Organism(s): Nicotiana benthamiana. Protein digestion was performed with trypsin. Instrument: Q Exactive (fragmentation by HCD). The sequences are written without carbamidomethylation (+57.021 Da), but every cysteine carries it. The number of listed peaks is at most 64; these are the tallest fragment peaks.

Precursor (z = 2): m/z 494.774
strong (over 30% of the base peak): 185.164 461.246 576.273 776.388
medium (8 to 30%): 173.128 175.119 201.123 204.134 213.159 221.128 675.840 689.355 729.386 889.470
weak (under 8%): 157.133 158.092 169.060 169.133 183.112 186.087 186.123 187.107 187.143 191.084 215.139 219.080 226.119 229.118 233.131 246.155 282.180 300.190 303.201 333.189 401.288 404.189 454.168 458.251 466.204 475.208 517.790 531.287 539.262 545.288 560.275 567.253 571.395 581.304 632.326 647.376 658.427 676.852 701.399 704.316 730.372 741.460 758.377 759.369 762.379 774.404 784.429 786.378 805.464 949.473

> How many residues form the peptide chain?
Number of residues: 10.

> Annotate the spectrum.
175.12 = y1 +R, 246.16 = y2 +A, 333.19 = y3 +S, 461.25 = y5 +GA, 576.27 = y6 +D, 689.36 = y7 +L, 776.39 = y8 +S, 889.47 = y9 +L, 213.16 = b2 +VL, 300.19 = b3 +S, 158.09 = y1-NH3, 758.38 = y8-H2O, 282.18 = b3-H2O, 185.16 = a2, 173.13 = internal-LS-CO, 183.11 = internal-LS-H2O, 201.12 = internal-LS, 229.12 = internal-LD

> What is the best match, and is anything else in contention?
VLSLDGASAR (prob. 99%)

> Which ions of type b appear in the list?
b2 and b3.

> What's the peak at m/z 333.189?
The peak at m/z 333.189 is the ion y3, which here means the last 3 residues (SAR), charge 1+.

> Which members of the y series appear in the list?
y1, y2, y3, y5, y6, y7, y8 and y9.